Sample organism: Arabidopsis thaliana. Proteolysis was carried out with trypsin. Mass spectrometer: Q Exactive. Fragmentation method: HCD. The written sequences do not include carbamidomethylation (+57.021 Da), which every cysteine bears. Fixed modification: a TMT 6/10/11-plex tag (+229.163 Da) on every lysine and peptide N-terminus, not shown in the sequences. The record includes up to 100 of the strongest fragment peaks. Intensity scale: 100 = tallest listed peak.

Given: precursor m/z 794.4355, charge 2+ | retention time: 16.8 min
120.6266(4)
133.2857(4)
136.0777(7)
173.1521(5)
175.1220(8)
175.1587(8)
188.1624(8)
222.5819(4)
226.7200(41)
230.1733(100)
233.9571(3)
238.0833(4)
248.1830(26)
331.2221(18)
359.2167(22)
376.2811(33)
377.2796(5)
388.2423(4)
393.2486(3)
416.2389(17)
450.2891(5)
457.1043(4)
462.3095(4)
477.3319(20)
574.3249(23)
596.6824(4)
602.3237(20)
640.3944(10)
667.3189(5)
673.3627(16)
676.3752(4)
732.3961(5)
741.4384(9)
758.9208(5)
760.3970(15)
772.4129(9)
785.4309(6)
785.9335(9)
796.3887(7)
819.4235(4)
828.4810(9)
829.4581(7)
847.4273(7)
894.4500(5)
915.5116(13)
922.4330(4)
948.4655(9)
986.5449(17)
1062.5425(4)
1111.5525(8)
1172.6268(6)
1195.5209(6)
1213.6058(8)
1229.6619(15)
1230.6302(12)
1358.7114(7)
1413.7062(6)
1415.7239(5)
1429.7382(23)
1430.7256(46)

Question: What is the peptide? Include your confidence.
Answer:
* EGWASSTYTK, 99%

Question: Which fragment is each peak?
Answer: 230.1733: cleaved tag, 376.2811: y1, 574.3249: a3, 359.2167: b1, 477.3319: y2, 602.3237: b3, 331.2221: a1, 986.5449: y7, 416.2389: b2, 673.3627: b4, 760.3970: b5, 1229.6619: y9, 915.5116: y6, 640.3944: y3, 741.4384: y4, 785.9335: prec-NH3^2, 828.4810: y5, 948.4655: b7, 1111.5525: b8, 136.0777: imm Y, 847.4273: b6, 1172.6268: y8, 785.4309: prec-H2O^2, 377.2796: y1 isotope, 732.3961: a5, 819.4235: a6, 388.2423: a2

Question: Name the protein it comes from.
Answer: Elongation factor family protein (EMB2785, F4IPW5), residues 226 to 235; number of other genes with the same peptide: 2.

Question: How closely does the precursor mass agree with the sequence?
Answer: +13.7 ppm, based on a calculated m/z of 794.4246.